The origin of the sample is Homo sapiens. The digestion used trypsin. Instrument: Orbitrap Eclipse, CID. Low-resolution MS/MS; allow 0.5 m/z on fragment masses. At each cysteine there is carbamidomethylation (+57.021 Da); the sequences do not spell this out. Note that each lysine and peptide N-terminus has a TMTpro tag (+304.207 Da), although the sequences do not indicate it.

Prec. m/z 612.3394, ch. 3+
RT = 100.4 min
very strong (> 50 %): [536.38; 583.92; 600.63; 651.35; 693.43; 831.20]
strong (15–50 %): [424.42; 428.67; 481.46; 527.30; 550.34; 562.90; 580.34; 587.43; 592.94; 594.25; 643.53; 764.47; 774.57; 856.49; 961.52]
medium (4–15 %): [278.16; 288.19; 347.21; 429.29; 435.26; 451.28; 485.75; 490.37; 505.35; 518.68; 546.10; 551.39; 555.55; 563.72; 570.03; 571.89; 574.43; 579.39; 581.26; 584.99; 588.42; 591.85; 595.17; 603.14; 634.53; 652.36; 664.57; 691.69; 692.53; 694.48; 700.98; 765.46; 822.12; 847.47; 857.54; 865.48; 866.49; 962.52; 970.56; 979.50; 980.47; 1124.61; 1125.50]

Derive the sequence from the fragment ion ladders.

At charge 3+, a precursor m/z of 612.3394 gives a neutral mass of 1833.996 Da.

y series, reading in from the C-terminus, initial value water plus a proton (19.018):
y2 288.19: +269.17 = a mass that would fit L/I + R
y3 435.26: +147.07 = F
y4 550.34: +115.08 = D
y5 651.35: +101.01 = T
y6 764.47: +113.12 = L/I
y7 865.48: +101.01 = T
y8 979.50: +114.02 = N
The last y ion falls 855.50 short of MH+, which corresponds to an unassigned stretch

b series, N-terminal residue first, counted from a proton (1.007):
b? 580.34: +579.33 = a mass that would fit C(+57.02) + D, or F + Q, or M(+15.99) + Q, after taking off the terminal +304.21
b? 693.43: +113.09 = L/I
b? 856.49: +163.06 = Y
b? 970.56: +114.07 = N

These singly charged ions give only part of the sequence: [gap 579.33]LYNTLTDF[gap 269.17]. Each L may be isoleucine.

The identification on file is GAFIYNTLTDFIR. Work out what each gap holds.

579.33: (+304.21)-GAF, 579.334 by calculation
269.17: IR, 269.185 by calculation
The whole peptide comes to 1833.995 Da, against 1833.996 measured.

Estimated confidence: 99%
Fragment matches: 583.92 [b8-H2O++], 536.38 [b7++], 693.43 [b4], 651.35 [y5], 831.20 [b12++], 562.90 [y9-H2O++], 592.94 [b8++], 764.47 [y6], 643.53 [b9++], 580.34 [b3], 527.30 [b7-H2O++], 774.57 [b11++], 481.46 [y8-H2O++], 550.34 [y4], 424.42 [y7-H2O++], 961.52 [y8-H2O], 856.49 [b5], 652.36 [y5 iso1], 694.48 [b4 iso1], 865.48 [y7], 962.52 [y8-H2O iso1], 970.56 [b6], 571.89 [y9++], 765.46 [y6 iso1], 979.50 [y8], 634.53 [b9-H2O++], 435.26 [y3], 490.37 [y8++], 700.98 [b10++], 1124.61 [y9-H2O], 485.75 [b6++], 822.12 [b12-H2O++], 551.39 [y4 iso1], 847.47 [y7-H2O], 581.26 [b3 iso1], 866.49 [y7 iso1], 288.19 [y2], 980.47 [y8 iso1], 857.54 [b5 iso1]